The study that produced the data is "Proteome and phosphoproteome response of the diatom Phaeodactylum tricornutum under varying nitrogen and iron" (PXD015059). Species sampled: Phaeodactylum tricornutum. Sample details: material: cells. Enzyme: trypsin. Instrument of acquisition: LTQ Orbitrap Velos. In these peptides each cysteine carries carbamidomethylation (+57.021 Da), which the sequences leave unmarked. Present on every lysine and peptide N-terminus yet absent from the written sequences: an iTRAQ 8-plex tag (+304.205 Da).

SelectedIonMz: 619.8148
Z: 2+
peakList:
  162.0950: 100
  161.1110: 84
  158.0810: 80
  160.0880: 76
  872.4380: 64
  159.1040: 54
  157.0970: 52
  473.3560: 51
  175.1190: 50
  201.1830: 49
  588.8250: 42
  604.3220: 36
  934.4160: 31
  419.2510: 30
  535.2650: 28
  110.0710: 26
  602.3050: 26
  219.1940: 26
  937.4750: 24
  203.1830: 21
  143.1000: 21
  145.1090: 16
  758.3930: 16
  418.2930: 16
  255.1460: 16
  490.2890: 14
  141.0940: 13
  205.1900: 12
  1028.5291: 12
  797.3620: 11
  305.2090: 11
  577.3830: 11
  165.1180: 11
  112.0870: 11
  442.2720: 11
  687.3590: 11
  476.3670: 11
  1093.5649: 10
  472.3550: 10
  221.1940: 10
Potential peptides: {"HFDTMQR": "90%"}
Precursor mass error: -2.4 ppm
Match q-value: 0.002
Protein match: Iron starvation induced protein (ISIP2A, B7FYL2)
Observed mass: 1237.615 Da
Explained peaks: y1 = 175.1190, y4 = 535.2650, immonium H = 110.0710, y6 = 797.3620, immonium R-NH3 = 112.0870, b1 = 442.2720